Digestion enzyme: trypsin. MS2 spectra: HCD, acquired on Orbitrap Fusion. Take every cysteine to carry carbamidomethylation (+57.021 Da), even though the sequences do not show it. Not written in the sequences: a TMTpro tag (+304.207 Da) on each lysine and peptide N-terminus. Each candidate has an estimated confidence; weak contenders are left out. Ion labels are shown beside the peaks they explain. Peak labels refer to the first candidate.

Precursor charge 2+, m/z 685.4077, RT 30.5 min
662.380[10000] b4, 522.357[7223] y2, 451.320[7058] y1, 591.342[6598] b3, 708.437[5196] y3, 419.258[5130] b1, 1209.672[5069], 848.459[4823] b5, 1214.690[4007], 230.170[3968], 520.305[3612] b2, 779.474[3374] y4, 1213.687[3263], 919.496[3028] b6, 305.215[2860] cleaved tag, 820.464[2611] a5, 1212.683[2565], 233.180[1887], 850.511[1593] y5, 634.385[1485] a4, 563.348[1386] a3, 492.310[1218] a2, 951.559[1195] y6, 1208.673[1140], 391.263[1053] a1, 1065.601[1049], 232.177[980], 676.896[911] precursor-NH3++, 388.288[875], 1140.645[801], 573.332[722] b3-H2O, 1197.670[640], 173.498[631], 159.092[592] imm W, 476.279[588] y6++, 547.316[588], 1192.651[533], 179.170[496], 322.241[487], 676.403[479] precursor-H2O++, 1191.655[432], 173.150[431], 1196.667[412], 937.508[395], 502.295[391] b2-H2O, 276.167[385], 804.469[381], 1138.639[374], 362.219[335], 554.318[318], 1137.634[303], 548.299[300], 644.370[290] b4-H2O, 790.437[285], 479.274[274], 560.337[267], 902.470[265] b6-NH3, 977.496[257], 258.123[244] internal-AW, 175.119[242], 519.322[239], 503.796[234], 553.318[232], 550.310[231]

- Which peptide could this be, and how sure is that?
    NTAAWAK (almost certain)

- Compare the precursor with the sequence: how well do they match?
  Taking 685.4078 as the calculated m/z, the error equals -0.2 ppm.

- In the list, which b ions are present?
  b1, b2, b3, b4, b5 and b6.